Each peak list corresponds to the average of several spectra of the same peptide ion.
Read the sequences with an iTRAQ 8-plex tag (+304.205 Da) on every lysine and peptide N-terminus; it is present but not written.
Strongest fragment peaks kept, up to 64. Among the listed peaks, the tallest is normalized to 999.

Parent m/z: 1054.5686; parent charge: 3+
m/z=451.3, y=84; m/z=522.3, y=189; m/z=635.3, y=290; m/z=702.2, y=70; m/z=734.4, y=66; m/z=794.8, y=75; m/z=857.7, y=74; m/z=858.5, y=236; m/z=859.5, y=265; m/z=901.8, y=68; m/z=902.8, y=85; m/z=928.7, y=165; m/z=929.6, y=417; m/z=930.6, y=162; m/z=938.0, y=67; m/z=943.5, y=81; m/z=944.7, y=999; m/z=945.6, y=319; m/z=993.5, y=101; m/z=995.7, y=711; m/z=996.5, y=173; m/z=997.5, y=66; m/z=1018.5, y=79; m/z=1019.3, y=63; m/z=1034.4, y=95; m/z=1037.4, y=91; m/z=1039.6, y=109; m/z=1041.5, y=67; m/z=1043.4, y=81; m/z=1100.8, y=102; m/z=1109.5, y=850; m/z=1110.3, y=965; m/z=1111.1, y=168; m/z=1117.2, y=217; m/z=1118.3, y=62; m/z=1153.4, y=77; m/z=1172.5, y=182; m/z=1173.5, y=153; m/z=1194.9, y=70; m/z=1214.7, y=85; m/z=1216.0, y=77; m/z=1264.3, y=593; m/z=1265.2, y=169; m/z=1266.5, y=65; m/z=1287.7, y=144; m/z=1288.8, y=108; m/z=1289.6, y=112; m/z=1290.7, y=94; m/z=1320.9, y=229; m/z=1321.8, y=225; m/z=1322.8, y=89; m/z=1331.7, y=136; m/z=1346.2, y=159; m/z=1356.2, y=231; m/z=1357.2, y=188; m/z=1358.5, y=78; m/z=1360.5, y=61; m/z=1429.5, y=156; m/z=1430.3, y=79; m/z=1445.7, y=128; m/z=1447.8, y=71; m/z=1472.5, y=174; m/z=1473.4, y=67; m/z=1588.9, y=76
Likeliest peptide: GHDMLAPFTAGWQSADLDPLVIAK [very strong, 99%]
Modified residues: only the fixed ones
Share of listed intensity explained: 46%
Bonds covered: 12 of 23
Protein: Gamma-aminobutyrate transaminase POP2, mitochondrial (POP2, Q94CE5)
Protein positions: 52-75
Species: Arabidopsis thaliana
Stretches of unproven order: G1-L5, P7-G11, D16-D18, P19-L20
Marked peaks: 451.3 is y1, 522.3 is y2, 635.3 is y3, 702.2 is b11++, 734.4 is y4, 794.8 is b12++, 858.5 is b5, 902.8 is b14++, 929.6 is b6, 930.6 is b6 isotope, 938.0 is b15++, 944.7 is y6 or y15++, 1041.5 is y7-H2O, 1109.5 is b18++, 1117.2 is y18++, 1214.7 is b20++, 1264.3 is b21++, 1287.7 is y9, 1288.8 is y9 isotope, 1320.9 is b22++, 1356.2 is b23++, 1445.7 is y11, 1588.9 is b12

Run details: organism=Arabidopsis thaliana. The spectra were recorded with CID fragmentation. Low-resolution MS/MS; allow 0.5 m/z on fragment masses.